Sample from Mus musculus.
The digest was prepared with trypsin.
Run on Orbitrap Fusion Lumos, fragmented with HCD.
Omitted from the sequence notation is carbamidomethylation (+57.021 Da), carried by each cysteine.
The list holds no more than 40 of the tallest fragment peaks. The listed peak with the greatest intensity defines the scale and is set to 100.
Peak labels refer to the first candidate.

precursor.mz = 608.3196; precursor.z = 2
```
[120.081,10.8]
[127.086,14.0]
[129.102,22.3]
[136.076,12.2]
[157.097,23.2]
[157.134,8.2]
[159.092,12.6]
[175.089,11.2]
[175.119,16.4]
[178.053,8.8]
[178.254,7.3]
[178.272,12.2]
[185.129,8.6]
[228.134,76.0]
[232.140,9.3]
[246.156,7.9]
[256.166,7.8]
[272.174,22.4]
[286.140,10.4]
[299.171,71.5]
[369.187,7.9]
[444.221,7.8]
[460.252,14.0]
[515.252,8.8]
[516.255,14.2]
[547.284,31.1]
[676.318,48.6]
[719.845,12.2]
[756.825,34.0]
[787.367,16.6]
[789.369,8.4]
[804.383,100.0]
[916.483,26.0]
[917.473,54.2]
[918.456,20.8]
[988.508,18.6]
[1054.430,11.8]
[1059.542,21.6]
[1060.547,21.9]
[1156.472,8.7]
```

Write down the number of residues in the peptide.
11 residues long.

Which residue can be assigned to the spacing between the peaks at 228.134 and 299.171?
The gap comes to 71.037. The residue that fits is alanine (A), residue mass 71.037.

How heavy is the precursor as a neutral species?
1214.625 Da, i.e. (m/z − 1.00728) × 2.

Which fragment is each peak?
804.383 y7, 228.134 b2, 299.171 b3, 917.473 y8, 547.284 y5, 157.097 b1, 129.102 a1, 1060.547 y10 iso1, 1059.542 y10, 988.508 y9, 175.119 y1, 460.252 y4, 286.140 int GVE, 185.129 int AI, 157.134 int AI-CO, 256.166 int AAI

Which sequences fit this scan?
#1 (carb)-LAAIQESGVER (85%)

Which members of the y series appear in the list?
y1, y4, y5, y7, y8, y9 and y10.

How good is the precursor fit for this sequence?
-0.7 ppm, based on a calculated m/z of 608.3200.